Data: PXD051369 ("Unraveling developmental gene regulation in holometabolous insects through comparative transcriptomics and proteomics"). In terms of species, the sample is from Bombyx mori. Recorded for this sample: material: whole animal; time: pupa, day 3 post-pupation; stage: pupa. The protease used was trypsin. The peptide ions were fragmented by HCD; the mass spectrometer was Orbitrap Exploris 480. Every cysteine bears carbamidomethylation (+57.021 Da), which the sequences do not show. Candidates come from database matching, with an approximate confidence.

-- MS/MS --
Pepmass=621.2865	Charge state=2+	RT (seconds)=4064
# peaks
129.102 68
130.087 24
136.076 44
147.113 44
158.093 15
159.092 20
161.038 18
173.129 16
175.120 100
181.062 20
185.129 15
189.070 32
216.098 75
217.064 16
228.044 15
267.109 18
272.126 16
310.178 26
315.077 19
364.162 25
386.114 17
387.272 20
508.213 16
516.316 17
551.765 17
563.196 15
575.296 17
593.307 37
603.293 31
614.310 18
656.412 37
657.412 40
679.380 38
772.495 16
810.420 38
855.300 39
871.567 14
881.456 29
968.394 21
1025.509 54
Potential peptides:
* M(ox)S(-h2o)GSAMYELVR [high, 90%]
Modified residues: oxidation on M1 and dehydration on S2
Theoretical neutral mass: 1240.5580 Da
Mass error: +0.3 ppm
Share of listed intensity explained: 48%
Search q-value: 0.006
Precursor neutral mass: 1240.558 Da
Fragment matches: 136.076 (imm(Y)), 158.093 (y1-NH3), 175.120 (y1), 189.070 (a2), 216.098 (int GSA), 217.064 (b2), 387.272 (y3), 516.316 (y4), 563.196 (b6), 679.380 (y5), 810.420 (y6), 855.300 (b8), 881.456 (y7), 968.394 (b9), 1025.509 (y9)